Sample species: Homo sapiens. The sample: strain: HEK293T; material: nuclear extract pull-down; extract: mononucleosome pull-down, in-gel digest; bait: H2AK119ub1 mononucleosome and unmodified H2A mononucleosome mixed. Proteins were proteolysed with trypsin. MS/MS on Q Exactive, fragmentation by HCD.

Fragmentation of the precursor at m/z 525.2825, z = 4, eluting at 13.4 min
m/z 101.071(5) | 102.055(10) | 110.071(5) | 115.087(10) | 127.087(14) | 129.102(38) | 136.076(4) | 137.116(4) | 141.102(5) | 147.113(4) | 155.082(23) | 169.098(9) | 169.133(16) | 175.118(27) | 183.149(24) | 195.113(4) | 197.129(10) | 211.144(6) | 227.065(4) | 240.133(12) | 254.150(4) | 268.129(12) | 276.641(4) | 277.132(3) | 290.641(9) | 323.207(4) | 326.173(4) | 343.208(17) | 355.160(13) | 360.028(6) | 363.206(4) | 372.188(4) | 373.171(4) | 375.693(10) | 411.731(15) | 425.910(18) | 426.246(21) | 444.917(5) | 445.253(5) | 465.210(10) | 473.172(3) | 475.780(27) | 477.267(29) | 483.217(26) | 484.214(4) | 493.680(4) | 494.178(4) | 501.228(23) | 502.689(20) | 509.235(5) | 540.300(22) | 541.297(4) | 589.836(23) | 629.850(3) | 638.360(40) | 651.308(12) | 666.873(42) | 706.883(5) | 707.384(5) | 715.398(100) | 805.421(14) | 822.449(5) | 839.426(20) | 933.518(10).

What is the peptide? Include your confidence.
EDKQPAPGPVEKPPREPAR [99%]

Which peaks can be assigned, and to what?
{"Q immonium": 101.071, "a1": 102.055, "int. PG-CO": 127.087, "int. PA-CO": 141.102, "int. PG": 155.082, "int. PA": 169.098, "int. PV-CO": 169.133, "y1": 175.118, "int. PP": 195.113, "int. PV": 197.129, "b2-H2O": 227.065, "int. GPV": 254.150, "b5-H2O++": 290.641, "int. KPP": 323.207, "int. PVE": 326.173, "y3": 343.208, "b3-H2O": 355.160, "y6++": 363.206, "int. DKQ": 372.188, "b3": 373.171, "y7++": 411.731, "y11+++": 425.910, "y11+++ 13C": 426.246, "y12+++": 444.917, "y12+++ 13C": 445.253, "y8++": 475.780, "y13+++": 477.267, "b4-H2O": 483.217, "b4": 501.228, "y9++": 540.300, "y10++": 589.836, "y11-NH3++": 629.850, "y11++": 638.360, "b6-H2O": 651.308, "y12++": 666.873, "y13-NH3++": 706.883, "y13-NH3++ 13C": 707.384, "y13++": 715.398, "y7": 822.449, "y8-NH3": 933.518}